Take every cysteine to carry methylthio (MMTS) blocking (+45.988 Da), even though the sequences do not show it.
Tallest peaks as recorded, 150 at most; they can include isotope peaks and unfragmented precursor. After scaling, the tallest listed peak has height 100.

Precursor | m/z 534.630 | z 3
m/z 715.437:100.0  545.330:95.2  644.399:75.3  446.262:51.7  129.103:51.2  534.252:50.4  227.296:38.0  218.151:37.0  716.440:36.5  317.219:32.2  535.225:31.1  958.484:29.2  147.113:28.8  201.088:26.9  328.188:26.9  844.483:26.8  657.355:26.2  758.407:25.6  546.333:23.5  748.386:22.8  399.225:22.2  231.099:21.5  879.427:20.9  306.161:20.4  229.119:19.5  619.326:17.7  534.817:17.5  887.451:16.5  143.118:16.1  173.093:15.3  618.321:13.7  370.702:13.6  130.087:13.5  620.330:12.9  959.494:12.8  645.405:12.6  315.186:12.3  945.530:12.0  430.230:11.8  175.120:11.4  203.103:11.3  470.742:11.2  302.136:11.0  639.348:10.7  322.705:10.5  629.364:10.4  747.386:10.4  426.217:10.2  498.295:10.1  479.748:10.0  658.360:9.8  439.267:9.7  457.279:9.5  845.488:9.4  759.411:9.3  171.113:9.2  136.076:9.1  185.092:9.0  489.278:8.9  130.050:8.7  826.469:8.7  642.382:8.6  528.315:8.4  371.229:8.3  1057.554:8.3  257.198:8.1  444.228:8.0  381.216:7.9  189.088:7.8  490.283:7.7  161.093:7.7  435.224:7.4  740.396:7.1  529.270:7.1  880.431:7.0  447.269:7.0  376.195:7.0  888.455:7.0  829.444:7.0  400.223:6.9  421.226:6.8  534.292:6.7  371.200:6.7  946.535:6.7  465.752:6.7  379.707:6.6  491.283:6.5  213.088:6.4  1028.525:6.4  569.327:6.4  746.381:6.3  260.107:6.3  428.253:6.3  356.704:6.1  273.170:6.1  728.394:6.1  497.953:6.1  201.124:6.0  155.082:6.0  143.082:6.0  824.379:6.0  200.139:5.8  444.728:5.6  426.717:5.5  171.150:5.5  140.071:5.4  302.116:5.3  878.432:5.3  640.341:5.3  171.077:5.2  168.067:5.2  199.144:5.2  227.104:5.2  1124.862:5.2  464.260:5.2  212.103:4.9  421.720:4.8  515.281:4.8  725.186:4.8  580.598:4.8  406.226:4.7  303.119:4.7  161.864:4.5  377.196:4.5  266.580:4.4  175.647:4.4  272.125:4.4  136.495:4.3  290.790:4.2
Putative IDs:
1) KKAEAETEAVVEVAK [very high]
Mods: none; Formula: C69H120N18O25; Monoisotopic mass: 1600.8672 Da; Intensity explained: 66%; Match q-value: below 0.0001; Neutral mass: 1600.868 Da
What each peak is:
- 129.10: b2(2+)
- 130.09: y1-17
- 143.12: int(AV-28)
- 147.11: y1
- 171.11: int(AV)
- 171.15: int(VV-28)
- 173.09: int(AE-28)
- 199.14: int(VV)
- 200.14: y2-18
- 201.09: int(AE)
- 201.12: y2-17
- 203.10: int(ET-28)
- 213.09: int(ET-18)
- 218.15: y2
- 229.12: int(VE)
- 231.10: int(ET)
- 257.20: b2
- 272.13: int(AEA)
- 273.17: y5(2+)
- 302.14: int(AET)
- 317.22: y3
- 322.71: y6(2+)
- 328.19: int(VVE)
- 370.70: b7-18(2+)
- 371.20: b7-18(2+) isotope
- 379.71: b7(2+)
- 399.23: int(EAVV)
- 400.22: int(KAEA)
- 428.25: y4-18
- 435.22: b8-18(2+)
- 439.27: b4-18
- 444.23: b8(2+)
- 444.73: b8(2+) isotope
- 446.26: y4
- 447.27: y4 isotope
- 457.28: b4
- 464.26: y9-18(2+)
- 470.74: b9-18(2+)
- 479.75: b9(2+)
- 528.32: b5
- 529.27: y10-17(2+)
- 545.33: y5
- 546.33: y5 isotope
- 629.36: a6
- 639.35: b6-18
- 644.40: y6
- 645.41: y6 isotope
- 657.36: b6
- 658.36: b6 isotope
- 715.44: y7
- 716.44: y7 isotope
- 728.39: b14(2+)
- 740.40: b7-18
- 758.41: b7
- 759.41: b7 isotope
- 826.47: y8-18
- 844.48: y8
- 845.49: y8 isotope
- 887.45: b8
- 888.46: b8 isotope
- 945.53: y9
- 946.54: y9 isotope
- 958.48: b9
- 959.49: b9 isotope
- 1057.55: b10

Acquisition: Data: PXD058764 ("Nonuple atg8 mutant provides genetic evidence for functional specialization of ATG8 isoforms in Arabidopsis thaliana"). Sample source (organism): Arabidopsis thaliana. Recorded for this sample: strain: Col-0; material: seedlings, 7-day-old; extract: streptavidin pull-down of biotinylated proteins, on-bead trypsin digest. Digestion enzyme: trypsin. MS2 spectra: HCD, acquired on Orbitrap Exploris 480.